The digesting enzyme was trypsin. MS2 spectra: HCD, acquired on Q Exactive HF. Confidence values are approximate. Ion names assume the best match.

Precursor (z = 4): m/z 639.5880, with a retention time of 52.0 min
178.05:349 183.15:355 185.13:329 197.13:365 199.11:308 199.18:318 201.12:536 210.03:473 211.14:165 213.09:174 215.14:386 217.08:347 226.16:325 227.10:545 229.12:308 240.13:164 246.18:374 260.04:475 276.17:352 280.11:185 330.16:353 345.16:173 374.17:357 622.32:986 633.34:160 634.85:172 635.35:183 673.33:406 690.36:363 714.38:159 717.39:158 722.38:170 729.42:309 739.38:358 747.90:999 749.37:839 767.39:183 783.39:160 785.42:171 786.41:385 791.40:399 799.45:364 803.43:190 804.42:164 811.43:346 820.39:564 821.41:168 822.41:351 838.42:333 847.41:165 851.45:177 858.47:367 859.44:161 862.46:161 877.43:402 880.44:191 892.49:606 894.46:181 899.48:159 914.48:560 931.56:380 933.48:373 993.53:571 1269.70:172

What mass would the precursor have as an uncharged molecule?
2554.323 Da [(m/z − 1.00728) × 4].

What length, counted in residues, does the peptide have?
21 residues.

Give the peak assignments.
246.18: y(2), 729.42: y(6), 892.49: y(7), 993.53: y(8), 634.85: y(10) 2+, 747.90: y(12) 2+, 185.13: b(2), 345.16: b(3), 933.48: b(8), 690.36: y(11)-H2O 2+, 739.38: y(12)-NH3 2+, 374.17: int PEF, 635.35: y(10) 2+ iso1

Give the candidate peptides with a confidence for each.
AIC(+57.02)FKEALQPEFKTYQQQVVK
Match probability: 99%

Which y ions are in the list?
y2, y6, y7, y8, y10 and y12.